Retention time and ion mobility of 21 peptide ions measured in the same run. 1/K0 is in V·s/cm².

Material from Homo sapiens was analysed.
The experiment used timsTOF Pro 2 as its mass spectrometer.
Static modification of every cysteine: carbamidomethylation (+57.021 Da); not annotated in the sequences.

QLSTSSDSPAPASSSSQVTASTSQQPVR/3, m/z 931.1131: 48.1 min, 1/K0 1.120
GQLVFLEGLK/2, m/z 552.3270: 78.6 min, 1/K0 0.906
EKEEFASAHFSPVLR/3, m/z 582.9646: 55.8 min, 1/K0 0.911
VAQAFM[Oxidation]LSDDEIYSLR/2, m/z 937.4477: 80.7 min, 1/K0 1.146
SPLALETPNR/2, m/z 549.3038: 49.7 min, 1/K0 0.890
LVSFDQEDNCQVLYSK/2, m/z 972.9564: 65.7 min, 1/K0 1.157
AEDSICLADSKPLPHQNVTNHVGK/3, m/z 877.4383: 46.8 min, 1/K0 1.039
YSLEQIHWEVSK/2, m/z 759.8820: 64.8 min, 1/K0 1.065
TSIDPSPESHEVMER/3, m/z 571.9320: 43.9 min, 1/K0 0.860
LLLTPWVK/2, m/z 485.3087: 77.9 min, 1/K0 0.836
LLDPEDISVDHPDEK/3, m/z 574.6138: 60.0 min, 1/K0 0.895
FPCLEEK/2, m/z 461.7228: 48.3 min, 1/K0 0.842
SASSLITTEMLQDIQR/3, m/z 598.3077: 82.7 min, 1/K0 0.856
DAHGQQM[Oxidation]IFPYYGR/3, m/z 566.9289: 58.3 min, 1/K0 0.900
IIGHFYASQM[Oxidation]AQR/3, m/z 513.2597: 39.3 min, 1/K0 0.808
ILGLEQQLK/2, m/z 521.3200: 61.5 min, 1/K0 0.891
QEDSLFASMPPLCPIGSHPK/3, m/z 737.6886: 80.6 min, 1/K0 0.932
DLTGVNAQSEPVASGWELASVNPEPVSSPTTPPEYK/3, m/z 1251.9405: 88.6 min, 1/K0 1.139
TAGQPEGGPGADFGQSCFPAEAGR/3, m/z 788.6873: 61.2 min, 1/K0 0.942
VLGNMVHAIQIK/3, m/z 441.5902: 60.4 min, 1/K0 0.825
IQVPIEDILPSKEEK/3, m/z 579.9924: 73.2 min, 1/K0 0.910